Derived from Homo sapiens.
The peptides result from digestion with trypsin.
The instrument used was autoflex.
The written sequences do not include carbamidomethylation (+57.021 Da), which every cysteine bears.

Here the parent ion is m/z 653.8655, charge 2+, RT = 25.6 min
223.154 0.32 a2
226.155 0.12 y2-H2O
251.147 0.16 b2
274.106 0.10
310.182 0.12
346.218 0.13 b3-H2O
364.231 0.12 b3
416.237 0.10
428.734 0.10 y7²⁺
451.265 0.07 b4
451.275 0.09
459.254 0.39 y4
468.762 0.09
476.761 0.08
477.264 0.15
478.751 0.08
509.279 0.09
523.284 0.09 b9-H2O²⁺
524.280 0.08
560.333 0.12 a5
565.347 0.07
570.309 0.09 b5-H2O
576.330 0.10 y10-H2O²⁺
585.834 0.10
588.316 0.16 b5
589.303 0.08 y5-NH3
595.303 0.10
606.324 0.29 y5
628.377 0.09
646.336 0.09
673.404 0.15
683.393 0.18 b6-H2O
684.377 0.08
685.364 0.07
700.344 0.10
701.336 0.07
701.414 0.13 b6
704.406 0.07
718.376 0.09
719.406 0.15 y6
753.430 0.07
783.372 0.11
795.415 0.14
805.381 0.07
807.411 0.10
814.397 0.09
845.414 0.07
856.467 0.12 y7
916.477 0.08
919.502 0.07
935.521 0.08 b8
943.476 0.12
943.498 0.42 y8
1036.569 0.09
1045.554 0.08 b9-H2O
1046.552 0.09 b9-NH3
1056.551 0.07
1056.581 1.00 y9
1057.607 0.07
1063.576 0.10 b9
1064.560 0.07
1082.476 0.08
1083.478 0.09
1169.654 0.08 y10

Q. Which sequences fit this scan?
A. HIISHLFSQPK (confidence 99%)